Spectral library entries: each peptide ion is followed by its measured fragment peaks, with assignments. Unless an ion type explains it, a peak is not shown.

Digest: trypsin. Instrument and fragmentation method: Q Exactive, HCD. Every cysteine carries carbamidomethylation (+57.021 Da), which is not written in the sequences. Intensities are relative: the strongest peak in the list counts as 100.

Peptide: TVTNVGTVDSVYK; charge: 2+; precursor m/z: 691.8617
129.102 12 y1-H2O
136.076 8 imm Y
173.129 100 a2
198.086 8 internal TN-H2O
201.123 49 b2
216.098 42 internal TN
302.170 10 b3
310.176 15 y2
315.166 9 internal VTN
416.213 13 b4
496.279 14 y4
497.274 13 b5-H2O
710.369 13 y6
811.418 15 y7
868.443 70 y8
967.503 20 y9
1182.604 15 y11
Probability: 0.99